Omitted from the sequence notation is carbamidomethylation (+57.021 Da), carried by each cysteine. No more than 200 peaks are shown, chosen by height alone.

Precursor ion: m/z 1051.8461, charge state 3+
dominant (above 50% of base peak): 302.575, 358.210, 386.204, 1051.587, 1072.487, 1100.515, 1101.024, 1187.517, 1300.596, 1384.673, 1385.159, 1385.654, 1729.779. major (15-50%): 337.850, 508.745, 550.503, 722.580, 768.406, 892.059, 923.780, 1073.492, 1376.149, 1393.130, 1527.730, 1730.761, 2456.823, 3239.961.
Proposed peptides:
1. GVTGAPDISGVGGSGLVSDGAVLDGSCQTHQVR (prob. 0.90)
Mods: only the fixed ones
Bond coverage: 8 of 32
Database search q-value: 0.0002
Neutral mass: 3152.516 Da
Residues whose order the peaks leave open: G1-A5, P6-V11, G12-V17, S18-D19, G20-V22, G25-C27, Q28-R33
Peak identities: 1072.487 y9, 1101.024 y22++ M+1, 1384.673 y28++, 386.204 b5, 1100.515 y22++, 1187.517 y10, 1729.779 y16, 1300.596 y11, 1073.492 y9 M+1, 1376.149 y28-NH3++, 1527.730 y14, 768.406 y6

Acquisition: The sample was taken from Aspergillus brasiliensis CBS 101740. The digesting enzyme was trypsin. Instrument for these spectra: Q Exactive HF.